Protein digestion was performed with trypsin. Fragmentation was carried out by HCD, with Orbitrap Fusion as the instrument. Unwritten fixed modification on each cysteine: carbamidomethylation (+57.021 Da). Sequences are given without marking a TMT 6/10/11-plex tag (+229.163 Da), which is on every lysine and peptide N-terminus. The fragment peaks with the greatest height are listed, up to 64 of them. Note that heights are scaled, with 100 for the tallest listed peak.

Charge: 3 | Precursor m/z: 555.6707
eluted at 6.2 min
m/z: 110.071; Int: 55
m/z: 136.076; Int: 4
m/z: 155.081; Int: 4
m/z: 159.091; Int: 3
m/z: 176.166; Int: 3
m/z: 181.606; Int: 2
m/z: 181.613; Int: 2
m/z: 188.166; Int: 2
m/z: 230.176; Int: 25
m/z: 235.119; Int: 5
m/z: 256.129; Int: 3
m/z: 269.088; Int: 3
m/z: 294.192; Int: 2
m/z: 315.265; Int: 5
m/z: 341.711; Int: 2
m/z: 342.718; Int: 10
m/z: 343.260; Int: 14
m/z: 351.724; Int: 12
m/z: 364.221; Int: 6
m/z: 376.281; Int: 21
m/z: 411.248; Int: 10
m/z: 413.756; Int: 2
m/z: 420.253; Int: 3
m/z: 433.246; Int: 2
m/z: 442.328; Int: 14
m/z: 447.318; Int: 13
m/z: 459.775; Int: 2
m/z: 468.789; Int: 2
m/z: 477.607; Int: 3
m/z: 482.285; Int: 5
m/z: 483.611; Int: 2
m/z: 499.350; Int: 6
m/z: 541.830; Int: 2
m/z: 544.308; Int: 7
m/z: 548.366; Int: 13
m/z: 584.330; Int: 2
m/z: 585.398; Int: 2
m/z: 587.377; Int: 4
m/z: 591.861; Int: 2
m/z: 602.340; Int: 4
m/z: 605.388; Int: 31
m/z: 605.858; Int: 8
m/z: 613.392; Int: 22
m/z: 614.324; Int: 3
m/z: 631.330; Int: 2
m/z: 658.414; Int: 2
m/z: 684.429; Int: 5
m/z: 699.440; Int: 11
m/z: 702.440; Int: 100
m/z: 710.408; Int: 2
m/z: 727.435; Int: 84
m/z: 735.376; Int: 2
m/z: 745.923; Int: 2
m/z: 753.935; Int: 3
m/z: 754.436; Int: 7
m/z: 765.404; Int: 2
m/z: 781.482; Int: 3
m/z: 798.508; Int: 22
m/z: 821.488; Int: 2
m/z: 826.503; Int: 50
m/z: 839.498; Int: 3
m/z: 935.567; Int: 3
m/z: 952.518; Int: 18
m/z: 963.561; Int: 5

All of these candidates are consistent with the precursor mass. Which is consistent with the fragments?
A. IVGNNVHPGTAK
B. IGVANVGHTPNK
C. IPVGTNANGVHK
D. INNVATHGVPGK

Option A. The b and y ion matches total 16 for A, 6 for B, 2 for C and 2 for D.

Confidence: 99%
Fragment assignments: [(702.440, "y_5"), (727.435, "b_5"), (110.071, "H immonium"), (826.503, "b_6"), (605.388, "y_4"), (613.392, "b_4"), (798.508, "a_6"), (376.281, "y_1"), (442.328, "b_2"), (343.260, "b_1"), (548.366, "y_3"), (447.318, "y_2"), (351.724, "y_5 2+"), (699.440, "a_5"), (342.718, "y_5-H2O 2+"), (411.248, "y_6-H2O 2+"), (499.350, "b_3"), (963.561, "b_7"), (235.119, "internal-HP"), (482.285, "b_7 2+"), (315.265, "a_1"), (684.429, "y_5-H2O"), (155.081, "internal-PG"), (587.377, "y_4-H2O"), (420.253, "y_6 2+"), (935.567, "a_7"), (839.498, "y_6"), (256.129, "internal-PGT"), (585.398, "a_4"), (294.192, "y_4-H2O 2+"), (821.488, "y_6-H2O"), (710.408, "b_5-NH3")]